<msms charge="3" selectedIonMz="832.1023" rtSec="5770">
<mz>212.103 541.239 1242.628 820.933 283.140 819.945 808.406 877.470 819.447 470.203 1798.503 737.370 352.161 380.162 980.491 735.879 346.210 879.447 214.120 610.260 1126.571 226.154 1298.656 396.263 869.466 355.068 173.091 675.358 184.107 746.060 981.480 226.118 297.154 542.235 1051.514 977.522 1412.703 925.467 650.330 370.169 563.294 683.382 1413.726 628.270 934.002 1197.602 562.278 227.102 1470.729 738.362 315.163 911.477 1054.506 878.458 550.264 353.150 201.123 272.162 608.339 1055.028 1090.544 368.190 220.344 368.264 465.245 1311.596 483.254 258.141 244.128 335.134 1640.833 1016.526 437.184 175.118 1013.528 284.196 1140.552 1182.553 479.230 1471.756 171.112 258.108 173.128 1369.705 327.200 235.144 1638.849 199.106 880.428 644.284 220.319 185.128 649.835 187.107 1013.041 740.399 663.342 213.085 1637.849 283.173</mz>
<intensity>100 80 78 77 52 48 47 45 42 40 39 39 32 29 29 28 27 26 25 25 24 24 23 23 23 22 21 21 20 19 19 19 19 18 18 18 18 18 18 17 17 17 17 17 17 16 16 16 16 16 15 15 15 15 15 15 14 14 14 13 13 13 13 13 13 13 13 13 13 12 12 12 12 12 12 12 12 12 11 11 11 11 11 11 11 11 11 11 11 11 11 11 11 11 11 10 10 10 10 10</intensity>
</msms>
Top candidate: [-17.0265]-QFPNASLIGLTATATNHVLTDAQK
Confidence: confident, 99%
Modified residues: cyclisation to pyroglutamate on the N-terminus
Formula: C110H176N30O36
Theoretical neutral mass: 2493.2864 Da
Error: -0.5 ppm
Matched intensity: 34%
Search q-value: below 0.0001
Source protein: ATP-dependent DNA helicase Q1 (RECQL, P46063)
Residues: 244-267
Measured neutral mass: 2493.285 Da
Peak labels:
  226.118 int ATA-H2O
  244.128 int ATA
  258.141 y2-NH3
  283.140 int PNA
  284.196 int LIG
  346.210 y3
  370.169 int PNAS
  470.203 b4
  483.254 int PNASL
  541.239 b5
  562.278 y5
  610.260 b6-H2O
  628.270 b6
  649.835 y12 2+
  675.358 y6
  735.879 y14 2+
  746.060 y22 3+
  820.933 y16 2+
  877.470 y17 2+
  911.477 b9
  934.002 y18 2+
  977.522 y19 2+
  1013.041 y20 2+
  1126.571 y10
  1197.602 y11
  1298.656 y12
  1369.705 y13
  1470.729 y14
  1640.833 y16
Probable second peptide in the scan: LCYVALDFEQEMATAASSSSLEK, 3+, precursor 831.72. Ions: b3 380.162, b4 479.230, b5 550.264, y6 650.330, y11 1051.514, y12 1182.553, y13 1311.596

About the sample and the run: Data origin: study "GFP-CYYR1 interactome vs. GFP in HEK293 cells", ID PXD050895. The sample material stems from Homo sapiens. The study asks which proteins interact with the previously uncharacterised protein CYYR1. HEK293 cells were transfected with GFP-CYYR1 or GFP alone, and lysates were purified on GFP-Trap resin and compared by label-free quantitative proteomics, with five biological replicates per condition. Conditions of this sample: strain: HEK293; material: cell lysate; extract: GFP-Trap affinity pull-down. Digest: trypsin. Run on Q Exactive HF-X, fragmented with HCD.